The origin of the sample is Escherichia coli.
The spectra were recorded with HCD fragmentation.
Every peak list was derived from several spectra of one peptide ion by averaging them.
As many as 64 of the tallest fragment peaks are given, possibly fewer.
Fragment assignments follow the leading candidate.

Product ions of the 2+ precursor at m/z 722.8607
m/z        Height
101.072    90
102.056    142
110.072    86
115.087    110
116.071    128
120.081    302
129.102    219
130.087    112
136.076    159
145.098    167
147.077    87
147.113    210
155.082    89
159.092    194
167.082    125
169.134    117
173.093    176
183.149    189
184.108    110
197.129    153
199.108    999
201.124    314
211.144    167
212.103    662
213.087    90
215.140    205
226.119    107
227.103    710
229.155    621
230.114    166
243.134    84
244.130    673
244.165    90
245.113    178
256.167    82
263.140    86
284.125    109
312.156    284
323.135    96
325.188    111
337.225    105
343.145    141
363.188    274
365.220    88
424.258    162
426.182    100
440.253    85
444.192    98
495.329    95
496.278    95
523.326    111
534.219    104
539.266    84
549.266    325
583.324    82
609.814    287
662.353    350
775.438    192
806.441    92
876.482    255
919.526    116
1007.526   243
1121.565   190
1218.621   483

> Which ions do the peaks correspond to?
147.113 = y1, 363.188 = y3, 549.266 = y4, 662.353 = y5, 775.438 = y6, 876.482 = y7, 1007.526 = y8, 1121.565 = y9, 1218.621 = y10, 609.814 = y10^2+, 227.103 = b2, 129.102 = y1-H2O, 130.087 = y1-NH3, 199.108 = a2, 343.145 = int. PNM, 444.192 = int. PNMT, 102.056 = imm. E, 159.092 = imm. W

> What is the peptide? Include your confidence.
PEPNMTILWSEK (prob. 0.99)